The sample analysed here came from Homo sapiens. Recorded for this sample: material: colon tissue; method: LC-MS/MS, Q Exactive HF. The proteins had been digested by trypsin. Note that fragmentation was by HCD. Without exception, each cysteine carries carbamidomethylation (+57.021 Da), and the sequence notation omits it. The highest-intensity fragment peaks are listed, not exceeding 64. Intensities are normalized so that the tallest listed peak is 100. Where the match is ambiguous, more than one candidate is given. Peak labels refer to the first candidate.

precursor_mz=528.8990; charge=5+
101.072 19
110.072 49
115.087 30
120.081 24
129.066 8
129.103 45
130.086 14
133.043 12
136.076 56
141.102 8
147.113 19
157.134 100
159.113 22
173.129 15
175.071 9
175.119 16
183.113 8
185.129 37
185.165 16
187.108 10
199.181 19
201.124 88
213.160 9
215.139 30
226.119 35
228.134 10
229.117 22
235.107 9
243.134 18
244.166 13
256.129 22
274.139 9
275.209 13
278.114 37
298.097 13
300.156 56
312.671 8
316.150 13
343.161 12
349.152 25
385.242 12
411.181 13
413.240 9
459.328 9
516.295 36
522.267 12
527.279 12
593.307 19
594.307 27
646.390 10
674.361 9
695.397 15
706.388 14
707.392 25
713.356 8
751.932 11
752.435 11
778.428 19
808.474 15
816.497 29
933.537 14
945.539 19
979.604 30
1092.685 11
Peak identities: {"y1 +K": 147.113, "y2 +K": 275.209, "y4 +AL": 459.328, "y9": 979.604, "y10 +I": 1092.685, "y12²⁺ +CH": 695.397, "y13²⁺ +L": 751.932, "y14²⁺ +L": 808.474, "b2 +AL": 185.129, "b3 +D": 300.156, "b4 +I": 413.240, "b5 +N": 527.279, "y1-H2O": 129.103, "y1-NH3": 130.086, "a2": 157.134, "a4": 385.242, "SSV-H2O internal": 256.129, "SSV internal": 274.139, "DIN internal": 343.161, "LCH internal": 411.181, "Q immonium": 101.072, "H immonium": 110.072, "C(cam) immonium": 133.043, "y13²⁺+i": 752.435}
Candidates, best first:
1. ALDINPQSSVLLCHIGVVQHALKK: very high
Precursor mass error: +0.2 ppm; Backbone bonds with an ion: 12 of 23; Residues whose order the peaks leave open: A1-L2, P6-V10, C13-H14, G16-H20, A21-L22